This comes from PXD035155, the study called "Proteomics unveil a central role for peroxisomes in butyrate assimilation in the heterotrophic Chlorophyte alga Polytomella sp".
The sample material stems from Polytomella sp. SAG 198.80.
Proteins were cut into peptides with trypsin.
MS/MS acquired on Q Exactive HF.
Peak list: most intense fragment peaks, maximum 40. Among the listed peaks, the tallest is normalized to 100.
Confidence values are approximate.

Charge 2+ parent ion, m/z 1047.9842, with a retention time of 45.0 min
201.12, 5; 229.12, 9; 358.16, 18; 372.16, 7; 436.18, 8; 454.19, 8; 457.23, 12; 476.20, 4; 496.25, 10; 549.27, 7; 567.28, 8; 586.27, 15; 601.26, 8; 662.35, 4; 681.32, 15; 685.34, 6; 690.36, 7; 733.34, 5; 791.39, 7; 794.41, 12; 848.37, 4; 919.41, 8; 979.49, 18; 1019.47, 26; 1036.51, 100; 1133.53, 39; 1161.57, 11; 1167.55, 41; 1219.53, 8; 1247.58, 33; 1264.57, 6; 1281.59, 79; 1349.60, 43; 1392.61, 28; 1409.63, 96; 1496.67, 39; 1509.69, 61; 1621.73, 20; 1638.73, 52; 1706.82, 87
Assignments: 496.25 is y4 | 567.28 is y5 +A | 681.32 is y6 +N | 794.41 is y7 +L | 979.49 is y9 +GQ | 1036.51 is y10 +G | 1167.55 is y11 +M | 1281.59 is y12 +N | 1509.69 is y14 +VE | 1638.73 is y15 +E | 229.12 is b2 +DL | 358.16 is b3 +E | 457.23 is b4 +V | 586.27 is b5 +E | 685.34 is b6 +V | 549.27 is y5-H2O | 1264.57 is y12-NH3 | 1392.61 is y13-H2O | 1621.73 is y15-NH3 | 201.12 is a2
Proposed peptide: DLEVEVENMGGQLNAYTGR
Posterior probability: 0.99
PTMs: none; Matched intensity: 54%; Backbone bonds with an ion: 13 of 18; Order not shown by the fragments: D1-L2, G11-Q12, Y16-R19